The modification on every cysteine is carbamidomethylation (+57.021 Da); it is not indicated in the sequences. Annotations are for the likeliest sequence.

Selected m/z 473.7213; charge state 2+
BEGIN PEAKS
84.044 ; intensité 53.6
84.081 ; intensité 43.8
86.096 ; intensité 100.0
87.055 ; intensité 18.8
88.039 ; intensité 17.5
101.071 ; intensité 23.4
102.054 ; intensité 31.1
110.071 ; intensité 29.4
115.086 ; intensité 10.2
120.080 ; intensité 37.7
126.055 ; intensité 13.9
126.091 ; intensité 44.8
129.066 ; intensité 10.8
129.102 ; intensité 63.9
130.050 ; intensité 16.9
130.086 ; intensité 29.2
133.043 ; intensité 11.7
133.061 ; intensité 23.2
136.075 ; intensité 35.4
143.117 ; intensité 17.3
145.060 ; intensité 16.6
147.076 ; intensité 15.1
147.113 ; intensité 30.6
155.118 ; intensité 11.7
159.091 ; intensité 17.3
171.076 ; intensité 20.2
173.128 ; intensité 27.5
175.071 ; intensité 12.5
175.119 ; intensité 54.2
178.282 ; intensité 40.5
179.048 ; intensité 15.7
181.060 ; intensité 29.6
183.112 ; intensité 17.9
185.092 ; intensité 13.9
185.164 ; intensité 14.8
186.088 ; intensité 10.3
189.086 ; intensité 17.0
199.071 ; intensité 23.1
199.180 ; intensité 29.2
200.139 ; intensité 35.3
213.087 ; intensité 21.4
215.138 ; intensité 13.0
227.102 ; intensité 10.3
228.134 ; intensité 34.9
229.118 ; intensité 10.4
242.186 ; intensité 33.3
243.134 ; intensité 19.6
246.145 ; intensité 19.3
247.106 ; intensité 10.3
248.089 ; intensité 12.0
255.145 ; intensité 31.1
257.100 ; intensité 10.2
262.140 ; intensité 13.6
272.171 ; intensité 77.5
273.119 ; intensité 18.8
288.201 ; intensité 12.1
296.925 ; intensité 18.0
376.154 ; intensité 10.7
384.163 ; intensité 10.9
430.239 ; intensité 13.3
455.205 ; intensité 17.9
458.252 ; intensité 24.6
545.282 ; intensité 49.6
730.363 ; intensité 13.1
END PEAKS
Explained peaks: 84.04 = immonium E-H2O; 101.07 = immonium Q; 102.05 = a1; 159.09 = immonium W; 175.12 = y1; 189.09 = a2; 199.07 = b2-H2O; 255.15 = y2-NH3; 272.17 = y2; 273.12 = int SGQ; 458.25 = y3; 545.28 = y4; 730.36 = y6
ID: ESGQSWPR 99%
Modifications: none; Elemental formula: C40H59N13O14; Precursor error: -2.5 ppm; Share of listed intensity explained: 27%; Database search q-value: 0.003; Protein: Prostaglandin E synthase 3 (PTGES3, Q15185); Residues: 81-88; Specificity: one end was not made by the enzyme; Stretches of unproven order: E1-S2, G3-Q4

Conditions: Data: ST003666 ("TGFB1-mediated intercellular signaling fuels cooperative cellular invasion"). The sample was sourced from Homo sapiens. Conditioned media from leader and follower cultures; label-free LC-MS/MS proteomics on Orbitrap Fusion Lumos, searched against human UniProtKB/Swiss-Prot. Experimental condition: material: conditioned medium; strain: follower subpopulation. Digestion: trypsin. The instrument in this experiment was Thermo Orbitrap Fusion Lumos Tribrid; ions were fragmented by HCD.